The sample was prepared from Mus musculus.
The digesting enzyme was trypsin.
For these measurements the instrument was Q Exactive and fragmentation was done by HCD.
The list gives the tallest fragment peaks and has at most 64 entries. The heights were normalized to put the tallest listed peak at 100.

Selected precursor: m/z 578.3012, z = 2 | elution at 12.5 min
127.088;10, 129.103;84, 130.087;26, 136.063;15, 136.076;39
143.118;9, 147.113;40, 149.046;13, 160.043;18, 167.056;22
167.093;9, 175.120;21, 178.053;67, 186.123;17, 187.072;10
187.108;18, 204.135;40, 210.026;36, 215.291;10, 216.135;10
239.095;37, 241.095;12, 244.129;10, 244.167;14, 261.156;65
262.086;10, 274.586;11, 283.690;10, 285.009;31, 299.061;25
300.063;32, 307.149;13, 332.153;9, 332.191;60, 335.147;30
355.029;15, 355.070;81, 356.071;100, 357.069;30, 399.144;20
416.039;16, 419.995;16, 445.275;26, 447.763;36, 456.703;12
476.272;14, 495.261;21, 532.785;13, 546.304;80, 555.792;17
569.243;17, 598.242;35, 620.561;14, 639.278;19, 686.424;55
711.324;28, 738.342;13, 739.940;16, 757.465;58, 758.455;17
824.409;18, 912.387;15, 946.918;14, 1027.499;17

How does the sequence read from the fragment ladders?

In neutral form, the 2+ precursor at m/z 578.3012 has a mass of 1154.588 Da.

y series, reading in from the C-terminus, initial value water plus a proton (19.018):
y1 147.113: +128.095 = K
y2 204.135: +57.022 = G
y3 261.156: +57.021 = G
y4 332.191: +71.035 = A
y5 445.275: +113.084 = L/I
y(n) 686.424: +241.149 = a gap that may be L/I + Q (this step gives no order)
y(n) 757.465: +71.041 = A
End of the y ladder to MH+: 398.13 = an open gap

b series, read from the N-terminus, starting from a proton (1.007):
b2 262.086: +261.079 = a gap that may be C(+57.02) + T, or M(+15.99) + N (this step gives no order)
b3 399.144: +137.058 = H
b(n) 598.242: +199.098 = a gap that may be A + Q (this step gives no order)
b(n) 711.324: +113.082 = L/I
b(n) 824.409: +113.085 = L/I

Given the precursor mass, the b ion at 598.242 and the y ion at 686.424 break bonds that are 128.06 apart: a gap that may be Q, or A + G (this step gives no order)

Partial sequence: [261.079 Da]HA[128.06 Da]LLAGGK. Any L could be I.

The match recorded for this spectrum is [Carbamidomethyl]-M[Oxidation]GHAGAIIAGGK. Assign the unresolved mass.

- [Carbamidomethyl]-M[Oxidation]G: calculated 261.078, observed 261.079
- GA: calculated 128.059, observed 128.06
Its calculated mass is 1154.587 Da, and the precursor gives 1154.588.

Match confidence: 90%
Peaks accounted for: y1-H2O 129.103 | p-CH4SO 2+ 546.304 | y3 261.156 | y4 332.191 | y9 757.465 | y8 686.424 | y2 204.135 | y1 147.113 | y10 2+ 447.763 | b6 598.242 | b3-CH4SO 335.147 | b7 711.324 | y5 445.275 | y1-NH3 130.087 | b3 399.144 | y2-NH3 187.108 | b8 824.409 | y2-H2O 186.123 | y11 2+ 476.272 | y3-NH3 244.129 | b2 262.086